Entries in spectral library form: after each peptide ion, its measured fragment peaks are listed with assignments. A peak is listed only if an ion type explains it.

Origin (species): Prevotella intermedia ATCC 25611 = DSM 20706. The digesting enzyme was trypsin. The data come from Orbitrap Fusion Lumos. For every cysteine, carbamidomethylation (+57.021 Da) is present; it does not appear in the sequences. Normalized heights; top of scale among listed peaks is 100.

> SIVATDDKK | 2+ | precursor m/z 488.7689
84.080 3 imm K-NH3
86.096 23 imm L/I
129.102 13 y1-H2O
130.086 3 y1-NH3
143.118 8 VA-CO internal
147.112 6 y1
171.113 6 VA internal
173.128 100 a2
201.123 44 b2
244.129 7 y4-H2O++
275.208 35 y2
300.192 4 b3
339.177 3 y6++
359.156 4 DDK internal
388.712 4 y7++
390.236 13 y3
505.264 4 y4
606.310 17 y5
659.337 6 y6-H2O
677.348 26 y6
758.401 3 y7-H2O
776.417 37 y7
Confidence in the match: 99%

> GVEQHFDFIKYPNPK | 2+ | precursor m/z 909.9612
110.071 19 imm H
129.102 45 a2
147.113 17 y1
157.097 17 b2
212.103 16 PN internal
226.155 29 y2-H2O
244.166 100 y2
286.140 14 b3
341.182 11 y3-NH3
358.209 19 y3
438.236 15 y4-NH3
455.262 84 y4
523.262 43 a5
551.257 32 b5
618.326 44 y5
670.333 11 a6
698.326 21 b6
703.368 28 y11++
746.421 20 y6
813.355 29 b7
901.453 12 parent-NH3++
960.421 34 b8
1006.574 14 y8
1073.505 52 b9
1121.598 37 y9
1201.599 10 b10
1268.667 41 y10
1346.649 26 b11-H2O
1364.666 11 b11
1405.729 21 y11
1575.760 15 b13
Confidence in the match: 99%